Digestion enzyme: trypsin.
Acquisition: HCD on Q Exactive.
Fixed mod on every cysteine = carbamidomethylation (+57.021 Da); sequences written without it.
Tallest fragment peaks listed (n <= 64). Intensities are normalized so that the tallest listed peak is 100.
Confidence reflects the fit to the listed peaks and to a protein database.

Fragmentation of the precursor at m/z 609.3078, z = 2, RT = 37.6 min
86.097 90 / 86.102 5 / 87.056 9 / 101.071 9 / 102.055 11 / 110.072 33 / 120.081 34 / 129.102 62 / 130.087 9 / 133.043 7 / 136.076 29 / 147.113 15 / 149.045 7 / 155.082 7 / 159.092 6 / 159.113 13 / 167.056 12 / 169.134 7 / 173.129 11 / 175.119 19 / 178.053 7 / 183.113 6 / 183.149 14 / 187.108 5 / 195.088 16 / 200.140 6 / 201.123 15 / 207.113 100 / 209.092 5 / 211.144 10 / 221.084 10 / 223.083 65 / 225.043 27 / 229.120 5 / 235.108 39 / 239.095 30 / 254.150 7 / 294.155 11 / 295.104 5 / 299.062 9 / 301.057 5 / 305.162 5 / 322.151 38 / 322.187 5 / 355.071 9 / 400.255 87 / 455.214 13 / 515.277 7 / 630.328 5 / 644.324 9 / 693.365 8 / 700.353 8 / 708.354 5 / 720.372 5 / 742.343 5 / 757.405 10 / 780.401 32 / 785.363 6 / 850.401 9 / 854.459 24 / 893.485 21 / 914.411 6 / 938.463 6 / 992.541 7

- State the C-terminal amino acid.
  It is lysine (K).

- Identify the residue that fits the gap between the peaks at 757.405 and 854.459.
  Gap: 97.054 | Match: proline (P) | Residue mass: 97.053

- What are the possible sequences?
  {"SFEPLEDPGVK": "99%"}

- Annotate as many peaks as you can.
  86.097	immonium L/I
102.055	immonium E
120.081	immonium F
129.102	y1-H2O
130.087	y1-NH3
147.113	y1
207.113	a2
235.108	b2
254.150	int PGV
400.255	y4
455.214	int PLED
515.277	y5
644.324	y6
757.405	y7
854.459	y8

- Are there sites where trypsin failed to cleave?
  No, none.